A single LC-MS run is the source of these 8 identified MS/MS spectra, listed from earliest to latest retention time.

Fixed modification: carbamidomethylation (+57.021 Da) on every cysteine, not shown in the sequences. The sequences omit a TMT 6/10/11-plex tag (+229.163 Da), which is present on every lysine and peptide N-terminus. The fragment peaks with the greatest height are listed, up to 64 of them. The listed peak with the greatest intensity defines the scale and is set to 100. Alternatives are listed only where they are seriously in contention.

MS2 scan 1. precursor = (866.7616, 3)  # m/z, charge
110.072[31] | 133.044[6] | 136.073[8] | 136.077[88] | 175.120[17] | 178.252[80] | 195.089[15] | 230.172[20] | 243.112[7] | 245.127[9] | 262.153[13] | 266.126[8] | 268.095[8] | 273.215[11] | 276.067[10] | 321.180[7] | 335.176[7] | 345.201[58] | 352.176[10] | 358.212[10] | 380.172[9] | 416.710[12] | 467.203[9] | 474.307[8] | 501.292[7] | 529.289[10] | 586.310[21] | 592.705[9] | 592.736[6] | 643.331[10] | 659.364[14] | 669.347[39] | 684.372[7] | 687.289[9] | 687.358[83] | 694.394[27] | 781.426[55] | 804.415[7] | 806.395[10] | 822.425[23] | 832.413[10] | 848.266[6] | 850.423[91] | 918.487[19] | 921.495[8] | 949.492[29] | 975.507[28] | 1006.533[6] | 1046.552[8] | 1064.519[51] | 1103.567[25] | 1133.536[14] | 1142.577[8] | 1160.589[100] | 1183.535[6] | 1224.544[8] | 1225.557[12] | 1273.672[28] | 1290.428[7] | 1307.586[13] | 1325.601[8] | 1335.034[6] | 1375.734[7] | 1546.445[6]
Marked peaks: {"175.120": "y1 +R", "262.153": "y2 +S", "474.307": "y4 +VL", "694.394": "y6 +GY", "781.426": "y7 +S", "918.487": "y8 +H", "975.507": "y9 +G", "1046.552": "y10 +A", "1103.567": "y11 +G", "1160.589": "y12 +G", "1273.672": "y13 +L", "345.201": "b1 +D", "529.289": "b3 +PS", "586.310": "b4 +G", "687.358": "b5 +T", "850.423": "b6 +Y", "949.492": "b7 +V", "1064.519": "b8 +D", "1224.544": "b9 +C", "1325.601": "b10 +T", "245.127": "y2-NH3", "358.212": "y3-NH3", "1142.577": "y12-H2O", "669.347": "b5-H2O", "832.413": "b6-H2O", "1307.586": "b10-H2O", "501.292": "a3", "659.364": "a5", "822.425": "a6", "921.495": "a7", "195.089": "int GH", "243.112": "int GGAG", "266.126": "int AGH", "276.067": "int DC", "110.072": "immonium H", "133.044": "immonium C(cam)", "136.077": "immonium Y", "230.172": "cleaved tag"}
Rank 1: DPSGTYVDCTLGGAGHSGYVLSR
Chance of being right: 0.99
Matched intensity: 78%
Backbone bonds with an ion: 19 of 22
Organism: Desulfitobacterium hafniense

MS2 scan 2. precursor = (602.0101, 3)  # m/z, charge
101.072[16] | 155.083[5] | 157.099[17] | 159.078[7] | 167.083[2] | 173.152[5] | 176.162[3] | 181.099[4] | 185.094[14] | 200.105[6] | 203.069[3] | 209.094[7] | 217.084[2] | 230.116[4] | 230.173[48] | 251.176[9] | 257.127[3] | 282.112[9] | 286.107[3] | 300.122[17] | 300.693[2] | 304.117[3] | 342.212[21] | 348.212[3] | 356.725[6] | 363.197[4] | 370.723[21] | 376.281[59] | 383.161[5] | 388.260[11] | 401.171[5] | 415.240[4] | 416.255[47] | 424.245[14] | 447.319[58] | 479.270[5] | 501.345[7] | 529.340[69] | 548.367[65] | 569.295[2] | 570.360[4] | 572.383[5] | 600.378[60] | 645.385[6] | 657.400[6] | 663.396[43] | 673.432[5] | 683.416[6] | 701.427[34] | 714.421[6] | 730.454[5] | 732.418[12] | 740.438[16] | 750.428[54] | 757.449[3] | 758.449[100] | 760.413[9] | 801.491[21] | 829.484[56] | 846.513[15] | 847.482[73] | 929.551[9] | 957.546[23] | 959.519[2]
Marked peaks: {"376.281": "y1 +K", "447.319": "y2 +A", "548.367": "y3 +T", "663.396": "y4 +D", "750.428": "y5 +S", "847.482": "y6 +P", "424.245": "y6(2+)", "416.255": "b1 +W", "529.340": "b2 +L", "600.378": "b3 +A", "701.427": "b4 +T", "758.449": "b5 +G", "829.484": "b6 +A", "957.546": "b7 +Q", "645.385": "y4-H2O", "732.418": "y5-H2O", "415.240": "y6-H2O(2+)", "479.270": "y7-H2O(2+)", "683.416": "b4-H2O", "740.438": "b5-H2O", "388.260": "a1", "501.345": "a2", "572.383": "a3", "673.432": "a4", "730.454": "a5", "801.491": "a6", "929.551": "a7", "157.099": "int PS-CO", "159.078": "int TG", "167.083": "int PS-H2O", "185.094": "int PS", "200.105": "int AQ", "203.069": "int SD", "217.084": "int DT", "230.116": "int ATG", "257.127": "int GAQ", "282.112": "int PSD-H2O", "286.107": "int SDT-H2O", "300.122": "int PSD", "304.117": "int SDT", "401.171": "int PSDT", "101.072": "immonium Q", "230.173": "cleaved tag"}
Rank 1: WLATGAQPSDTAK
Chance of being right: 0.99
Matched intensity: 88%
Backbone bonds with an ion: 12 of 12
Organism: Desulfitobacterium hafniense

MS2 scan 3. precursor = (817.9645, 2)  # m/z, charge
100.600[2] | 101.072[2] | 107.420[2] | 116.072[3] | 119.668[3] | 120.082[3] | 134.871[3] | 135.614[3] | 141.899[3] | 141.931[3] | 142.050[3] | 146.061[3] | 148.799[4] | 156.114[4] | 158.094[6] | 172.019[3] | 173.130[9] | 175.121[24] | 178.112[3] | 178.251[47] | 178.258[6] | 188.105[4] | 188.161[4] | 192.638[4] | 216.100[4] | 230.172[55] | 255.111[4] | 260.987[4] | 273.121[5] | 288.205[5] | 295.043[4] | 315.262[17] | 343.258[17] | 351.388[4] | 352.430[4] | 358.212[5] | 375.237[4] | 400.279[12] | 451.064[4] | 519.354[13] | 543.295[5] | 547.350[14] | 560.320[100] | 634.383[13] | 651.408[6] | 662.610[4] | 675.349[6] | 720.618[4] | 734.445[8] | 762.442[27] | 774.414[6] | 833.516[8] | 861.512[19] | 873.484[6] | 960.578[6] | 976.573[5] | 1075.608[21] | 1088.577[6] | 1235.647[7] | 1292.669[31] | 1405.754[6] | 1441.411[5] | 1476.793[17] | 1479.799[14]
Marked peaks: {"175.121": "y1 +R", "288.205": "y2 +I", "375.237": "y3 +S", "560.320": "y5 +GQ", "675.349": "y6 +D", "774.414": "y7 +V", "873.484": "y8 +V", "1088.577": "y10 +SQ", "1235.647": "y11 +F", "1292.669": "y12 +G", "343.258": "b1 +L", "400.279": "b2 +G", "547.350": "b3 +F", "634.383": "b4 +S", "762.442": "b5 +Q", "861.512": "b6 +V", "960.578": "b7 +V", "1075.608": "b8 +D", "158.094": "y1-NH3", "358.212": "y3-NH3", "543.295": "y5-NH3", "315.262": "a1", "519.354": "a3", "734.445": "a5", "833.516": "a6", "188.105": "int SQ-CO", "216.100": "int SQ", "255.111": "int GQS-H2O", "273.121": "int GQS", "101.072": "immonium Q", "120.082": "immonium F", "230.172": "cleaved tag"}
Rank 1: LGFSQVVDGQSIR
Chance of being right: 0.99
Matched intensity: 71%
Backbone bonds with an ion: 11 of 12
Organism: Desulfitobacterium hafniense

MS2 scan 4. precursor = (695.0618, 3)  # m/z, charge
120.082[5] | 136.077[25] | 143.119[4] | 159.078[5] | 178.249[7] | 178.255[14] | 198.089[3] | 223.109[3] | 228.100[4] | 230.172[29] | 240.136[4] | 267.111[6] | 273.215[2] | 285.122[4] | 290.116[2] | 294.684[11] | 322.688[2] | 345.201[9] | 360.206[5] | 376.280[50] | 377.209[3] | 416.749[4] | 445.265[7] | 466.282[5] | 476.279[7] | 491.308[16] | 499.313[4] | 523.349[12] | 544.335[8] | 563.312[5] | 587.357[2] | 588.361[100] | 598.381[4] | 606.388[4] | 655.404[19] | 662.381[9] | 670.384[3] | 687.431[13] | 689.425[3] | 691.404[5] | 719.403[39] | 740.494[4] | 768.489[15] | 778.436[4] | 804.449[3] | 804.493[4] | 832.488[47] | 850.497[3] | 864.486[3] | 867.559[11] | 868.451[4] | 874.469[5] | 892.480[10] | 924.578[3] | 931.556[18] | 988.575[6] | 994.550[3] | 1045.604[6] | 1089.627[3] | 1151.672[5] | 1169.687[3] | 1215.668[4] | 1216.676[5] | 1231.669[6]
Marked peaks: {"376.280": "y1 +K", "491.308": "y2 +D", "588.361": "y3 +P", "294.684": "y3(2+)", "687.431": "y4 +V", "850.497": "y5 +Y", "994.550": "y7 +GS", "804.449": "y14(2+)", "377.209": "b1 +M[Oxidation]", "476.279": "b2 +V", "563.312": "b3 +S", "662.381": "b4 +V", "719.403": "b5 +G", "832.488": "b6 +I", "931.556": "b7 +V", "988.575": "b8 +G", "1089.627": "b9 +T", "416.749": "y5-H2O(2+)", "499.313": "b3-CH4SO", "598.381": "b4-CH4SO", "655.404": "b5-CH4SO", "768.489": "b6-CH4SO", "867.559": "b7-CH4SO", "924.578": "b8-CH4SO", "1169.687": "b11-CH4SO", "1215.668": "b11-H2O", "691.404": "a5", "804.493": "a6", "159.078": "int GT", "136.077": "immonium Y", "230.172": "cleaved tag", "1216.676": "b11-H2O+i"}
Rank 1: M[Oxidation]VSVGIVGTGSYVPDK
Chance of being right: 0.99
Matched intensity: 75%
Backbone bonds with an ion: 14 of 15
Organism: Desulfitobacterium hafniense

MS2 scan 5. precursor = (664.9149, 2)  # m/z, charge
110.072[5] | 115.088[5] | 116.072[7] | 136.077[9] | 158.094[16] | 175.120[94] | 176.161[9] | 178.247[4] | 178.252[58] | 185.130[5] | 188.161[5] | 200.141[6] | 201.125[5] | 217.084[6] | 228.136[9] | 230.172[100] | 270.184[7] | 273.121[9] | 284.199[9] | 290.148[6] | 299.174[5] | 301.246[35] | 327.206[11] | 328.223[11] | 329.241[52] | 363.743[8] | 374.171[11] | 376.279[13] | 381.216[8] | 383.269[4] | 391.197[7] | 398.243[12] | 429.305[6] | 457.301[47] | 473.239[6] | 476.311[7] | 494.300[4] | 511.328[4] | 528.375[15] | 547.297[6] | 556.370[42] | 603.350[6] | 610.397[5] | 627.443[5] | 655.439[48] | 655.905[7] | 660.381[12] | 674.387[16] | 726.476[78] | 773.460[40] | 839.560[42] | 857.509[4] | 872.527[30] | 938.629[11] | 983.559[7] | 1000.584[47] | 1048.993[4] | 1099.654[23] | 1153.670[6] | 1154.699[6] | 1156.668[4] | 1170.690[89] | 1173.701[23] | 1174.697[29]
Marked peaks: {"175.120": "y1 +R", "290.148": "y2 +D", "391.197": "y3 +T", "603.350": "y5 +LV", "674.387": "y6 +A", "773.460": "y7 +V", "872.527": "y8 +V", "1000.584": "y9 +Q", "329.241": "b1 +V", "457.301": "b2 +Q", "556.370": "b3 +V", "655.439": "b4 +V", "726.476": "b5 +A", "839.560": "b6 +L", "938.629": "b7 +V", "1154.699": "b9 +TD", "158.094": "y1-NH3", "273.121": "y2-NH3", "374.171": "y3-NH3", "473.239": "y4-NH3", "983.559": "y9-NH3", "301.246": "a1", "429.305": "a2", "528.375": "a3", "627.443": "a4", "655.905": "parent-H2O(2+)", "185.130": "int AL", "200.141": "int QV-CO", "201.125": "int VT", "217.084": "int TD", "228.136": "int QV", "270.184": "int VVA", "284.199": "int VAL", "327.206": "int QVV", "383.269": "int VVAL", "398.243": "int QVVA", "230.172": "cleaved tag"}
Rank 1: VQVVALVTDR
Chance of being right: 0.99
Matched intensity: 70%
Backbone bonds with an ion: 9 of 9
Organism: Desulfitobacterium hafniense

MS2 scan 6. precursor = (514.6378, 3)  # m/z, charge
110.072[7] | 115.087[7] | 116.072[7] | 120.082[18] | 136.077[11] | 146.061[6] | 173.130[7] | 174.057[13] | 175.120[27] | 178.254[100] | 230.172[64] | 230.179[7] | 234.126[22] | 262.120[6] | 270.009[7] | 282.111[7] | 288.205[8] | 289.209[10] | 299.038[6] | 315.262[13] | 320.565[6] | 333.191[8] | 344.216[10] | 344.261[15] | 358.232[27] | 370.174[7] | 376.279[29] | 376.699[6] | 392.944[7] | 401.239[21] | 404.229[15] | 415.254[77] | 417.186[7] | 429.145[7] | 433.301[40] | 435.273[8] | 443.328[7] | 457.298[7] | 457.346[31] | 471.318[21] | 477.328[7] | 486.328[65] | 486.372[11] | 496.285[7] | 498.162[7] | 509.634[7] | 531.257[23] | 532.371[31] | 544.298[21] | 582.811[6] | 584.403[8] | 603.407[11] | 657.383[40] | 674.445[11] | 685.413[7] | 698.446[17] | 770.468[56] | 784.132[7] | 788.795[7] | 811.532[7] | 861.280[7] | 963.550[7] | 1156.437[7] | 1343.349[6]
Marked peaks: {"175.120": "y1 +R", "531.257": "y5", "358.232": "b1 +Q", "471.318": "b2 +L", "584.403": "b3 +I", "698.446": "b4 +N", "811.532": "b5 +L", "370.174": "y3-NH3", "230.172": "cleaved tag"}
Rank 1: QLINLSIGSPDR
Chance of being right: 0.90
Matched intensity: 18%
Backbone bonds with an ion: 7 of 11
Organism: Desulfitobacterium hafniense
Likely co-fragmented peptide: QADIIVAAVGK, 3+, precursor 515.00. Ions: y1 376.279, y2 433.301, y3 532.371, b3 544.298, y4 603.407, b4 657.383, y5 674.445, b5 770.468

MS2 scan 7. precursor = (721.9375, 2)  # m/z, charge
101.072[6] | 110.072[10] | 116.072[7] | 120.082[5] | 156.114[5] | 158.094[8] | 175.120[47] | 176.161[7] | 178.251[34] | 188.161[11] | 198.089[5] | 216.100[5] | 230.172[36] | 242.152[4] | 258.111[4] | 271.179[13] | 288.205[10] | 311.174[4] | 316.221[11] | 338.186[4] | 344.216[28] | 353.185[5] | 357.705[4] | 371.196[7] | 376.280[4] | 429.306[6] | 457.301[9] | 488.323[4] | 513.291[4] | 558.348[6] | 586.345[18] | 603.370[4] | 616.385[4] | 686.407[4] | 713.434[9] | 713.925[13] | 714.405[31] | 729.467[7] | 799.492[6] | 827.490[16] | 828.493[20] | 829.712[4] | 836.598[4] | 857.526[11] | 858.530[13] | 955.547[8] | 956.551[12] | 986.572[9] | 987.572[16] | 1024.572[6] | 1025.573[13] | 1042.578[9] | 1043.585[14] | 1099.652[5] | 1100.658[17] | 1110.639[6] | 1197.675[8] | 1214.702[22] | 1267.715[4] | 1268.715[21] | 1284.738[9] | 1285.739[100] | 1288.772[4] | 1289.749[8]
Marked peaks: {"175.120": "y1 +R", "288.205": "y2 +L", "488.323": "y4 +SI", "616.385": "y5 +Q", "729.467": "y6 +I", "857.526": "y7 +Q", "986.572": "y8 +E", "1099.652": "y9 +L", "344.216": "b1 +N", "457.301": "b2 +L", "586.345": "b3 +E", "714.405": "b4 +Q", "827.490": "b5 +I", "955.547": "b6 +Q", "1042.578": "b7 +S", "158.094": "y1-NH3", "271.179": "y2-NH3", "1024.572": "b7-H2O", "316.221": "a1", "429.306": "a2", "558.348": "a3", "686.407": "a4", "799.492": "a5", "353.185": "int LEQ-H2O", "371.196": "int LEQ", "101.072": "immonium Q", "230.172": "cleaved tag"}
Rank 1: NLEQIQSILR
Chance of being right: 0.99
Matched intensity: 43%
Backbone bonds with an ion: 9 of 9
Organism: Desulfitobacterium hafniense

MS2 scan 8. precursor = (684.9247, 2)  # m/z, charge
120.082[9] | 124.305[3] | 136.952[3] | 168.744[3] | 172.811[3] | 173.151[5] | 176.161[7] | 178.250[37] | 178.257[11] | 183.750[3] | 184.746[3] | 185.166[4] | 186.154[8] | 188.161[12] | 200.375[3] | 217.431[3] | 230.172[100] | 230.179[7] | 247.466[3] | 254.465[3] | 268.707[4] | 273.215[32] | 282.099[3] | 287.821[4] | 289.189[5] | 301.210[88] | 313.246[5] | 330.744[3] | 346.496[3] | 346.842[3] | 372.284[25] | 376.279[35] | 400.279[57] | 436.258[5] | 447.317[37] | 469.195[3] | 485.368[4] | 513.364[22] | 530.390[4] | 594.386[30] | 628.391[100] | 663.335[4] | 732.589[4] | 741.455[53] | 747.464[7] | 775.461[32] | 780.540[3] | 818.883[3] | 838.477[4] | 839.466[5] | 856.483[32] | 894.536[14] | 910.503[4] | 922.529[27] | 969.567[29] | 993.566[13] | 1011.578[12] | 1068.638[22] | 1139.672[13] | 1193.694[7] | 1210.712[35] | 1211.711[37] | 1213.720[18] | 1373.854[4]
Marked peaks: {"376.279": "y1 +K", "447.317": "y2 +A", "594.386": "y3 +F", "741.455": "y4 +F", "856.483": "y5 +D", "969.567": "y6 +L", "1068.638": "y7 +V", "301.210": "b1 +A", "400.279": "b2 +V", "513.364": "b3 +L", "628.391": "b4 +D", "775.461": "b5 +F", "922.529": "b6 +F", "993.566": "b7 +A", "838.477": "y5-H2O", "273.215": "a1", "372.284": "a2", "485.368": "a3", "747.464": "a5", "894.536": "a6", "120.082": "immonium F", "230.172": "cleaved tag"}
Rank 1: AVLDFFAK
Chance of being right: 0.99
Matched intensity: 71%
Backbone bonds with an ion: 7 of 7
Organism: Desulfitobacterium hafniense

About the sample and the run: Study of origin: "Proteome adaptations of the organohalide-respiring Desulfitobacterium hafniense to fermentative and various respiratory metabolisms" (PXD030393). Biological source: Desulfitobacterium hafniense DCB-2. Recorded for this sample: strain: DCB-2; material: cells; extract: OFF-Gel peptide fraction; fraction: 04. Proteins were cut into peptides with trypsin. Peptides were fragmented with HCD and the spectra were recorded on Orbitrap Fusion Lumos.